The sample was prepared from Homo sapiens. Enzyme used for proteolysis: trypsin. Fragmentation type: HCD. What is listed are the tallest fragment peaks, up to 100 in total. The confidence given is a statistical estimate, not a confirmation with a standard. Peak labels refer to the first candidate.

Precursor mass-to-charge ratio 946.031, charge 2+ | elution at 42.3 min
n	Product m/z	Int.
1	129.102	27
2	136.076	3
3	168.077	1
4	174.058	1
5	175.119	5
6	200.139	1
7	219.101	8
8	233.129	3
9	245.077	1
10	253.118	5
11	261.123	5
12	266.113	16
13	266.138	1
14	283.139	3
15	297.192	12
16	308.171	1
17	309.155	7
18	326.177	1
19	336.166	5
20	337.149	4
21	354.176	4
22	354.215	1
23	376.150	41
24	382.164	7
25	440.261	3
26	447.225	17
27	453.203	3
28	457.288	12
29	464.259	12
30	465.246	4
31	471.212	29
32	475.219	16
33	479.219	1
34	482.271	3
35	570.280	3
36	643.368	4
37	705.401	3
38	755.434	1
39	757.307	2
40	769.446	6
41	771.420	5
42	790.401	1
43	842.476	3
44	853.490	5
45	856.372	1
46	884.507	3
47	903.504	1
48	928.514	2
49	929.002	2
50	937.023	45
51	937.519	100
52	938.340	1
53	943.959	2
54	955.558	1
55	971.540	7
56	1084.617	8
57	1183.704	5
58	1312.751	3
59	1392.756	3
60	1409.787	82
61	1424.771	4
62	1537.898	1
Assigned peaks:
mz,ion
175.119,y1
457.288,y4
643.368,y5
771.420,y6
884.507,y7
971.540,y8
1084.617,y9
1183.704,y10
1312.751,y11
1409.787,y12
705.401,y12^2
1537.898,y13
769.446,y13^2
853.490,y15^2
283.139,b3
354.176,b4
482.271,b5
440.261,y4-NH3
1392.756,y12-NH3
168.077,b2-H2O
266.113,b3-NH3
336.166,b4-H2O
337.149,b4-NH3
464.259,b5-H2O
465.246,b5-NH3
790.401,b8-NH3
903.504,b9-NH3
937.023,parent-H2O^2
937.519,parent-NH3^2
200.139,int. AK
297.192,int. PAK
354.215,int. GPAK
Sequence: QGPAKPEVLSIQWPGKR
Reliability: very strong
Modifications: none | Monoisotopic mass: 1890.0476 Da | Bonds covered: 13 of 16 | Species: Homo sapiens | Measured neutral mass: 1890.047 Da | Residues the ladder does not order: Q1-G2, P14-K16